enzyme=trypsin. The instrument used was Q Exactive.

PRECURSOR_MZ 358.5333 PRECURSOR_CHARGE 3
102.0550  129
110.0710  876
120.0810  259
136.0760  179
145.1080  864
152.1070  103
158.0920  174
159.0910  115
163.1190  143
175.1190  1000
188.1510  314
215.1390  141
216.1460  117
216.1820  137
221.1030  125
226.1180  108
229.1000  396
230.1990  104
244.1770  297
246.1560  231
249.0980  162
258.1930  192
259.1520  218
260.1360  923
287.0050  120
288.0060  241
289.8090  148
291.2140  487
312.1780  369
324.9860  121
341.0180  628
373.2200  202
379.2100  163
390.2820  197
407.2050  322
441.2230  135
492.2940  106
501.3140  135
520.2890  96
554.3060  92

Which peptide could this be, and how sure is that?
[iTRAQ4plex]-DFLLEHR (very strong, 99%)

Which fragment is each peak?
102.0550 (Imm-E), 110.0710 (Imm-H), 120.0810 (Imm-F), 145.1080 (intact tag), 158.0920 (y1-NH3), 175.1190 (y1), 260.1360 (b1), 312.1780 (y2), 379.2100 (a2), 407.2050 (b2), 441.2230 (y3), 492.2940 (a3), 520.2890 (b3), 554.3060 (y4)

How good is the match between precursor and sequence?
We calculate m/z 358.5335, so the error is -0.6 ppm.

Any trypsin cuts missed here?
Zero.

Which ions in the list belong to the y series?
y1, y2, y3 and y4.